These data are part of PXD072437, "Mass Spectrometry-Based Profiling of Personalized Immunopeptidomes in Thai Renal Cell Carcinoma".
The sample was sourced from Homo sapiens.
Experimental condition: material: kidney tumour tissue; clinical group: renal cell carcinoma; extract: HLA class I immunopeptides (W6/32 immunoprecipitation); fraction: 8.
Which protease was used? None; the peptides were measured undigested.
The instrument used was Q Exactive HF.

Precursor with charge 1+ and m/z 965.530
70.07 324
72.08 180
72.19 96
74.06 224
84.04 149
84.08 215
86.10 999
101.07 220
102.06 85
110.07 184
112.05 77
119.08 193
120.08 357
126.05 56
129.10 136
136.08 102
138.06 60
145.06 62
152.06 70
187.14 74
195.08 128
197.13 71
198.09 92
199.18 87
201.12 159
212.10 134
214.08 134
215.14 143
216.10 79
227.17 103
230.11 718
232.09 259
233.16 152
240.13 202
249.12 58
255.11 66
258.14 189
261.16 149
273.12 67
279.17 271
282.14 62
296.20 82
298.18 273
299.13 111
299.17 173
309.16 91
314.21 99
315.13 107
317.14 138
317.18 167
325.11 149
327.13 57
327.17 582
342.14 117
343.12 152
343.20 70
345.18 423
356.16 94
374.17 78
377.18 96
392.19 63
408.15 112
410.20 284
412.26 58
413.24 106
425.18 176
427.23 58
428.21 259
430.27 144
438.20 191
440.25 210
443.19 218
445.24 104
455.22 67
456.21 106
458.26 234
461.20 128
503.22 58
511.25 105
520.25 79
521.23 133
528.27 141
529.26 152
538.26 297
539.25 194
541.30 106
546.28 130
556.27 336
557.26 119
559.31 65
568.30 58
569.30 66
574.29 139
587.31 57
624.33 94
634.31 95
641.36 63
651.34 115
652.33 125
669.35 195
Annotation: 279.17 [y2], 230.11 [b2], 317.14 [b3], 374.17 [b4], 461.20 [b5], 574.29 [b6], 261.16 [y2-H2O], 356.16 [b4-H2O], 443.19 [b5-H2O], 556.27 [b6-H2O], 557.26 [b6-NH3], 669.35 [b7-H2O], 74.06 [a1], 546.28 [a6], 214.08 [int SGS-H2O], 232.09 [int SGS], 240.13 [int GSL-H2O], 255.11 [int QSG-H2O], 258.14 [int GSL], 273.12 [int QSG], 296.20 [int SLL-H2O], 314.21 [int SLL], 345.18 [int SGSL], 84.04 [imm(Q-NH3)], 86.10 [imm(L/I)], 101.07 [imm(Q)], 120.08 [imm(F)]
Call: TQSGSLLFI
Confidence in the match: 0.99
Close rivals: -
Chemical formula: C44H72N10O14
Calculated mass: 964.5229 Da
Share of listed intensity explained: 39%
Backbone bonds with an ion: 6 of 8
Protein: Serpin H1 (SERPINH1, P50454)
Residues: 395-403
Species: Homo sapiens
Neutral mass: 964.523 Da